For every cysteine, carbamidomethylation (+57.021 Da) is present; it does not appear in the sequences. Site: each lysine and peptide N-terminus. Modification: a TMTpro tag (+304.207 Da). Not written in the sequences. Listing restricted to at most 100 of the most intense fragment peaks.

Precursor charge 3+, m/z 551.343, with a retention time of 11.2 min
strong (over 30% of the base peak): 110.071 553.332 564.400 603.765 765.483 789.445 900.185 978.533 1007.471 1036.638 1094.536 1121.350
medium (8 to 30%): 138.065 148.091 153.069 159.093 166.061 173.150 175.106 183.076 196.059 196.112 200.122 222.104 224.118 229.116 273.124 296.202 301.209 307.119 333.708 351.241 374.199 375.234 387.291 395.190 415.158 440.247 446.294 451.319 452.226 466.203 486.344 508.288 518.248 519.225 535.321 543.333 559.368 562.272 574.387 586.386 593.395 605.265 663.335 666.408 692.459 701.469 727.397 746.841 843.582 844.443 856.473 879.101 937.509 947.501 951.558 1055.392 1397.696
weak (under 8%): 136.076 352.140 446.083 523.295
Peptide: FTIVWHLK
Confidence in the match: confident
Alternatives: none
Molecular formula: C69[13C]14H128N14[15N]4O16 | Calculated mass: 1651.0107 Da | Matched intensity: 18% | Bond coverage: 6 of 7 | From protein: Transmembrane protein 87B (TMEM87B, Q96K49) | Position in protein: 87-94 | Order not shown by the fragments: F1-T2
Annotated peaks:
110.071 → imm. H
159.093 → imm. W
351.241 → y3^2+
451.319 → y1
535.321 → b2-H2O
553.332 → b2
564.400 → y2
666.408 → b3
701.469 → y3
765.483 → b4
951.558 → b5

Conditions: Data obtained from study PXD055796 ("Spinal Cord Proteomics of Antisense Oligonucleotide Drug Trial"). The origin of the sample is Homo sapiens. enzyme=trypsin. Instrument and fragmentation method: Orbitrap Astral, HCD.